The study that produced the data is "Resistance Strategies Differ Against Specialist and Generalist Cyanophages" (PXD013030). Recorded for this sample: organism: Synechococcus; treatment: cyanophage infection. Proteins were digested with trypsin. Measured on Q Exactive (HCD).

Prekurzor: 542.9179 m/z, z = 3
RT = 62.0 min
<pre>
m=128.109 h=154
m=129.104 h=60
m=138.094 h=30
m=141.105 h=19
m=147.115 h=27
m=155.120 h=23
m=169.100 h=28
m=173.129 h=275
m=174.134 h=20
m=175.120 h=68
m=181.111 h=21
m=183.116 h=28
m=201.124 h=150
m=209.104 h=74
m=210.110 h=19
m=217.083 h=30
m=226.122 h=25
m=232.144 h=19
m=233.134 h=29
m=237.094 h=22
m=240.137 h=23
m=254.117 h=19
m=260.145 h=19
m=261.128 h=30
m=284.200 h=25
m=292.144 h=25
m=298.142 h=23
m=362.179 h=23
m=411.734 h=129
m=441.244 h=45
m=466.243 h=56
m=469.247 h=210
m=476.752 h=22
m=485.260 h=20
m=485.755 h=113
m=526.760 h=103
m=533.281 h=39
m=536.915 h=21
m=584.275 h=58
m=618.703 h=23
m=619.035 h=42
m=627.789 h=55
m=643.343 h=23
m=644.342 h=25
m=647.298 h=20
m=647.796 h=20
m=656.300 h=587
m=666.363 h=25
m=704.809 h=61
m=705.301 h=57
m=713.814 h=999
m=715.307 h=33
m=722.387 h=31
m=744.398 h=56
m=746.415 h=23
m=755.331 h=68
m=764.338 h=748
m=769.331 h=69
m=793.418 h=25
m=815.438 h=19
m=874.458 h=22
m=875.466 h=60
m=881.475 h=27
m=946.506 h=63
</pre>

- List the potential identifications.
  {"VTDGSDDDRTVAYGR": 0.99}

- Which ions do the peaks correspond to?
  y1 at 175.120, y2 at 232.144, y4 at 466.243, y6 at 666.363, y7^2 at 411.734, y8^2 at 469.247, y9^2 at 526.760, y10^2 at 584.275, y11^2 at 627.789, y12^2 at 656.300, y13^2 at 713.814, y14^2 at 764.338, b2 at 201.124, y12-18^2 at 647.298, y13-18^2 at 704.809, y13-17^2 at 705.301, y14-18^2 at 755.331, b2-18 at 183.116, b3-18 at 298.142, a2 at 173.129, precursor-18^3 at 536.915, int TD at 217.083, a2+i at 174.134, y12-18^2+i at 647.796